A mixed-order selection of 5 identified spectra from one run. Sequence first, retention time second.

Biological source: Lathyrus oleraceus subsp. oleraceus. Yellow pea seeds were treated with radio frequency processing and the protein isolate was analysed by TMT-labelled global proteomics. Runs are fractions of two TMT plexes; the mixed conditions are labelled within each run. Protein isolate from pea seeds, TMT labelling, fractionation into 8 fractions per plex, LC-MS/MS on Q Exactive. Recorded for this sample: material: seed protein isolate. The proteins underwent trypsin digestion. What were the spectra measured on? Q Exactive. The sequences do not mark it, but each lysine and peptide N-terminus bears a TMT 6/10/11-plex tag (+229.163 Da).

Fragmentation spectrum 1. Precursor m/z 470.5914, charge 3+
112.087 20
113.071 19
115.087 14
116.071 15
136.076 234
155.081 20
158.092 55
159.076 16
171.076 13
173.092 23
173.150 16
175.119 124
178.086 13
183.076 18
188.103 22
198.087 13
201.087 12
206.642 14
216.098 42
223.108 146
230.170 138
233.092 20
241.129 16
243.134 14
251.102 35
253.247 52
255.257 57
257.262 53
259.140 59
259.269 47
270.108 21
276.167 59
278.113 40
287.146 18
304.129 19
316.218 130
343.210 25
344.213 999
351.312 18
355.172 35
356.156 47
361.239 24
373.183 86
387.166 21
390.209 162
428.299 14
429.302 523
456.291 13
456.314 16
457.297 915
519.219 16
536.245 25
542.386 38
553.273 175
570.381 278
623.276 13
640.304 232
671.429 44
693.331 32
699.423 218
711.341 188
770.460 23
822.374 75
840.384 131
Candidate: NILEASYNTR
Estimated probability: 0.99
Labelled peaks: 112.087 -> immonium R-NH3; 136.076 -> immonium Y; 158.092 -> y(1)-NH3; 159.076 -> internal AS; 173.092 -> internal EA-CO; 175.119 -> y(1); 183.076 -> internal EA-H2O; 188.103 -> internal NT-CO; 198.087 -> internal NT-H2O; 201.087 -> internal EA; 216.098 -> internal NT; 223.108 -> internal SY-CO; 230.170 -> tag ion; 233.092 -> internal SY-H2O; 243.134 -> internal LE; 251.102 -> internal SY; 259.140 -> y(2)-NH3; 276.167 -> y(2); 278.113 -> internal YN; 316.218 -> a(1); 344.213 -> b(1); 373.183 -> y(3)-NH3; 390.209 -> y(3); 429.302 -> a(2); 457.297 -> b(2); 536.245 -> y(4)-NH3; 542.386 -> a(3); 553.273 -> y(4); 570.381 -> b(3); 623.276 -> y(5)-NH3; 640.304 -> y(5); 671.429 -> a(4); 693.331 -> y(6)-H2O; 699.423 -> b(4); 711.341 -> y(6); 770.460 -> b(5); 822.374 -> y(7)-H2O; 840.384 -> y(7)
Eluted at 43.1 min

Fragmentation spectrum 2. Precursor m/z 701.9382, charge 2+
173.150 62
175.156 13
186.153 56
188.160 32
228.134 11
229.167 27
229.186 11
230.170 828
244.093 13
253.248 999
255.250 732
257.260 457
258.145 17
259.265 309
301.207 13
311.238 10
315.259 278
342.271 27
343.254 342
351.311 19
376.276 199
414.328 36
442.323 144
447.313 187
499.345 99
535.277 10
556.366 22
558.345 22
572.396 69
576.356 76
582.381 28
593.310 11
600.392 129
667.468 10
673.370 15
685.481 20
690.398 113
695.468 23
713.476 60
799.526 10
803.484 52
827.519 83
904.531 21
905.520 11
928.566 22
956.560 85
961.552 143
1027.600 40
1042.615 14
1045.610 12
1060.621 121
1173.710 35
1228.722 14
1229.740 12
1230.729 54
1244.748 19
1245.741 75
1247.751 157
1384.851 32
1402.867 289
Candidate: IVGTLNEAK
Estimated probability: 0.99
Labelled peaks: 230.170 -> tag ion; 258.145 -> internal VGT; 315.259 -> a(1); 343.254 -> b(1); 376.276 -> y(1); 414.328 -> a(2); 442.323 -> b(2); 447.313 -> y(2); 499.345 -> b(3); 558.345 -> y(3)-H2O; 572.396 -> a(4); 576.356 -> y(3); 582.381 -> b(4)-H2O; 600.392 -> b(4); 673.370 -> y(4)-NH3; 685.481 -> a(5); 690.398 -> y(4); 695.468 -> b(5)-H2O; 713.476 -> b(5); 799.526 -> a(6); 803.484 -> y(5); 827.519 -> b(6); 904.531 -> y(6); 928.566 -> a(7); 956.560 -> b(7); 961.552 -> y(7); 1027.600 -> b(8); 1042.615 -> y(8)-H2O; 1060.621 -> y(8); 1402.867 -> precursor
Eluted at 48.1 min

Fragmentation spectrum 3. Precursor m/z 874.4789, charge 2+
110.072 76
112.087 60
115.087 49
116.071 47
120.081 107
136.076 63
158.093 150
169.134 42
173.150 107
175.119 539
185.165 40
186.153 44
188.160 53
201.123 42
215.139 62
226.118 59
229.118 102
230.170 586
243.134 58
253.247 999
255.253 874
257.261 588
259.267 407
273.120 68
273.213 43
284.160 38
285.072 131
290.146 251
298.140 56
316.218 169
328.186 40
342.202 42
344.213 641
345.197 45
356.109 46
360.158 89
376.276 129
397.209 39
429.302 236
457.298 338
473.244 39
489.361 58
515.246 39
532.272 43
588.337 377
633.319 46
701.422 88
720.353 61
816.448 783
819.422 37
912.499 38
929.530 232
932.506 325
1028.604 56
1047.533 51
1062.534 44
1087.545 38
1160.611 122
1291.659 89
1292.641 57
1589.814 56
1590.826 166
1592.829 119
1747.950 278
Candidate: NLMLDLVSTLEDR
Estimated probability: 0.99
Labelled peaks: 112.087 -> immonium R-NH3; 158.093 -> y(1)-NH3; 175.119 -> y(1); 201.123 -> internal LD-CO; 215.139 -> internal TL; 229.118 -> internal LD; 230.170 -> tag ion; 243.134 -> internal LE; 273.120 -> y(2)-NH3; 290.146 -> y(2); 316.218 -> a(1); 328.186 -> internal DLV; 342.202 -> internal LDL; 344.213 -> b(1); 360.158 -> internal MLD; 429.302 -> a(2); 457.298 -> b(2); 473.244 -> internal LMLD; 515.246 -> y(4)-NH3; 532.272 -> y(4); 588.337 -> b(3); 633.319 -> y(5); 701.422 -> b(4); 720.353 -> y(6); 816.448 -> b(5); 819.422 -> y(7); 912.499 -> b(6)-NH3; 929.530 -> b(6); 932.506 -> y(8); 1028.604 -> b(7); 1047.533 -> y(9); 1160.611 -> y(10); 1291.659 -> y(11); 1747.950 -> precursor
Eluted at 89.1 min

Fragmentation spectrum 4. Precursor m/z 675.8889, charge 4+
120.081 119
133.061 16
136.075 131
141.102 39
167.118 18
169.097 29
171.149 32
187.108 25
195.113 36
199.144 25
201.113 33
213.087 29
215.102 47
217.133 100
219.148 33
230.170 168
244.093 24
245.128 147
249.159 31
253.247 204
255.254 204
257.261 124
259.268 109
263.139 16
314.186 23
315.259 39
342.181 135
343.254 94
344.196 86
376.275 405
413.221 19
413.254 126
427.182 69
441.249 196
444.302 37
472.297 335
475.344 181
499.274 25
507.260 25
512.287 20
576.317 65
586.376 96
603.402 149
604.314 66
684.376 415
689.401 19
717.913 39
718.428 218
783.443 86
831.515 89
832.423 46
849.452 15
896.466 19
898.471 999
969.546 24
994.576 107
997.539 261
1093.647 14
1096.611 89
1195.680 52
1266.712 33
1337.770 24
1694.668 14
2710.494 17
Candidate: LEPDVDVVVAPPFVYIDQVK
Estimated probability: 0.99
Labelled peaks: 120.081 -> immonium F; 136.075 -> immonium Y; 141.102 -> internal AP-CO; 167.118 -> internal PP-CO; 169.097 -> internal AP; 171.149 -> internal VV-CO; 187.108 -> internal DV-CO; 195.113 -> internal PP; 199.144 -> internal VV; 213.087 -> internal PD; 215.102 -> internal DV; 217.133 -> internal PF-CO; 230.170 -> tag ion; 244.093 -> internal DQ; 245.128 -> internal PF; 263.139 -> internal VY; 315.259 -> a(1); 342.181 -> internal PPF; 343.254 -> b(1); 344.196 -> internal PFV; 376.275 -> y(1); 413.221 -> internal APPF; 427.182 -> internal PDVD; 441.249 -> internal PPFV; 444.302 -> a(2); 472.297 -> b(2); 475.344 -> y(2); 507.260 -> internal PFVY; 586.376 -> y(3)-NH3; 603.402 -> y(3); 604.314 -> internal PPFVY; 684.376 -> b(4); 717.913 -> y(10)²⁺; 718.428 -> y(4); 783.443 -> b(5); 831.515 -> y(5); 898.471 -> b(6); 969.546 -> a(7); 994.576 -> y(6); 997.539 -> b(7); 1093.647 -> y(7); 1096.611 -> b(8); 1195.680 -> b(9); 1266.712 -> b(10); 1337.770 -> y(9)
Eluted at 94.3 min

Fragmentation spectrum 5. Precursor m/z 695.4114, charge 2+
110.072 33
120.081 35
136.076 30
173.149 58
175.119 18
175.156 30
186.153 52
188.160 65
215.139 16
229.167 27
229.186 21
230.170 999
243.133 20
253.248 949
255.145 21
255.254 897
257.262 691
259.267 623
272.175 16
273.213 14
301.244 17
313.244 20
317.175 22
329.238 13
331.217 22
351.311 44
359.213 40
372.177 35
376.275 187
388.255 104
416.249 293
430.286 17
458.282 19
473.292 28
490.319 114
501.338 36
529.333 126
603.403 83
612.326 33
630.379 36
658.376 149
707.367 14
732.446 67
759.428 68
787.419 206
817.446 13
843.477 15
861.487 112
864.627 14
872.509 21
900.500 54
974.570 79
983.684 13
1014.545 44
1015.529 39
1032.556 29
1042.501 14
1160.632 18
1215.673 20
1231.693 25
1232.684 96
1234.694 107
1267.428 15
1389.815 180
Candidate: WIEELNK
Estimated probability: 0.99
Labelled peaks: 230.170 -> tag ion; 372.177 -> internal IEE; 376.275 -> y(1); 388.255 -> a(1); 416.249 -> b(1); 473.292 -> y(2)-NH3; 490.319 -> y(2); 501.338 -> a(2); 529.333 -> b(2); 603.403 -> y(3); 630.379 -> a(3); 658.376 -> b(3); 732.446 -> y(4); 759.428 -> a(4); 787.419 -> b(4); 843.477 -> y(5)-H2O; 861.487 -> y(5); 872.509 -> a(5); 900.500 -> b(5); 974.570 -> y(6); 1014.545 -> b(6); 1389.815 -> precursor
Eluted at 57.6 min